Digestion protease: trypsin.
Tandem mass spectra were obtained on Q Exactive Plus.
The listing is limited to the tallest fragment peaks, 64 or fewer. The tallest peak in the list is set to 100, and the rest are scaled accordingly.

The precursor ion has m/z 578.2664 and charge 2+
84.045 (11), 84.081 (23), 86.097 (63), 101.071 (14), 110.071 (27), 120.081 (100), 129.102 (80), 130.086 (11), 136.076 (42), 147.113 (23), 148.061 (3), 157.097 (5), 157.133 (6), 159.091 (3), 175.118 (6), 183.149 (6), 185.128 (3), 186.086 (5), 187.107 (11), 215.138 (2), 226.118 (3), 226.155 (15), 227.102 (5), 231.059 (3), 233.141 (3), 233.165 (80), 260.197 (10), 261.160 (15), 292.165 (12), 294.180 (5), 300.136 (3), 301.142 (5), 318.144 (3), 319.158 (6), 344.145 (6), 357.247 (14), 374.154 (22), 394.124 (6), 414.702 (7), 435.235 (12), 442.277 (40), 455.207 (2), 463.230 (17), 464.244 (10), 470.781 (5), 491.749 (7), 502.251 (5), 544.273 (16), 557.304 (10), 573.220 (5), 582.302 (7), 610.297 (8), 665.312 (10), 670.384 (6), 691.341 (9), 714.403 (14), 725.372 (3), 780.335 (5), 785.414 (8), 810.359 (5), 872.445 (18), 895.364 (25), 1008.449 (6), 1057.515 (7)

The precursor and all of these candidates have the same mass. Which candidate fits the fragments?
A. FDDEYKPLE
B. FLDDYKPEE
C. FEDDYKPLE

Result: B, FLDDYKPEE. Series b and y, matched ions: 2 for A, 8 for B and 2 for C.

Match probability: 99%
Explained peaks: Imm-E-18 at 84.045; Imm-K-17 at 84.081; Imm-L/I at 86.097; Imm-F at 120.081; Imm-Y at 136.076; y1 at 148.061; internal-KP at 226.155; internal-PE at 227.102; internal-DD at 231.059; a2 at 233.165; b2 at 261.160; internal-YK at 292.165; internal-LDD at 344.145; y3 at 374.154; internal-DDY at 394.124; y4 at 502.251; y5 at 665.312; y6 at 780.335; y7 at 895.364; b8 at 1008.449